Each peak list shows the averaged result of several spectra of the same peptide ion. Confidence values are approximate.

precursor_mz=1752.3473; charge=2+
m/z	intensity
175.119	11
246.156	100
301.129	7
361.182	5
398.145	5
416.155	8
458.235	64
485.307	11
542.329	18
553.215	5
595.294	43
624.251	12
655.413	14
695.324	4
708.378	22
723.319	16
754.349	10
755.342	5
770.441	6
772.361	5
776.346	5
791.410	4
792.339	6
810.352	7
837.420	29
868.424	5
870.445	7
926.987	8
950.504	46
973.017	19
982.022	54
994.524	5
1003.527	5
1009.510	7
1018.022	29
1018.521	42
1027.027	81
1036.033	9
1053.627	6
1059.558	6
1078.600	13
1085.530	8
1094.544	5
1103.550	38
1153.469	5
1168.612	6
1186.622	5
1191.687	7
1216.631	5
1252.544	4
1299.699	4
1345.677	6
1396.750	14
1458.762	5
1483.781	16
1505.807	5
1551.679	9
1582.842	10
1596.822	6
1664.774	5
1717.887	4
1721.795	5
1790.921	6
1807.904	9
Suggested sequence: T(+79.97)AEEAIFAAH(+79.97)LAREALGTNWLKLEIHPDAR
Probability: 75%
Alternatives: TAEEAIFAAH(+79.97)LAREALGT(+79.97)NWLKLEIHPDAR 15%
Protein match: Thiazole synthase (thiG, P30139)
Residues: 74-103
Protein's organism: Escherichia coli
Matched peaks, assuming the first:
y(2): 246.156
y(4): 458.235
y(17)^2: 982.022
y(8): 950.504
y(5): 595.294
y(7): 837.420
y(6): 708.378
y(17)-H2O^2: 973.017
y(9): 1078.600
y(1): 175.119
internal NW: 301.129
y(10): 1191.687
y(3): 361.182

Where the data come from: Biological source: Escherichia coli. The fragments were produced by HCD.